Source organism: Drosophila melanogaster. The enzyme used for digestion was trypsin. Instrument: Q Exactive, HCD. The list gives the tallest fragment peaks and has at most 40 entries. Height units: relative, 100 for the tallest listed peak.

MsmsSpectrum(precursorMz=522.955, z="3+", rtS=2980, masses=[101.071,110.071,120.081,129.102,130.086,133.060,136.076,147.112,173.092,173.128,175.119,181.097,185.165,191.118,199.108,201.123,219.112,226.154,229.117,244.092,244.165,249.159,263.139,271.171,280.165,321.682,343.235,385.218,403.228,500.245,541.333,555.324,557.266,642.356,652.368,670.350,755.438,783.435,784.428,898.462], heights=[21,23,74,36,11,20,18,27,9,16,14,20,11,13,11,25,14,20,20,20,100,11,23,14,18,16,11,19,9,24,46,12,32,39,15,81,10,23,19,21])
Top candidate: DIRN(deam)GILDQPTVPK
Posterior probability: 98%
Molecular formula: C68H115N19O23
Theoretical neutral mass: 1565.8413 Da
Neutral mass: 1565.843 Da
Residues whose order the peaks leave open: D1-I2, P10-T11
Ions assigned: 101.07 (imm. Q) | 129.10 (y1-H2O) | 130.09 (y1-NH3) | 147.11 (y1) | 181.10 (PT-H2O internal) | 199.11 (PT internal) | 201.12 (a2) | 226.15 (y2-H2O) | 229.12 (b2) | 244.09 (DQ internal) | 244.17 (y2) | 271.17 (y5++) | 343.24 (y3) | 385.22 (b3) | 500.25 (b4) | 541.33 (y5) | 557.27 (b5) | 642.36 (a6) | 652.37 (y6-NH3) | 670.35 (b6) | 755.44 (a7) | 783.44 (b7) | 898.46 (b8)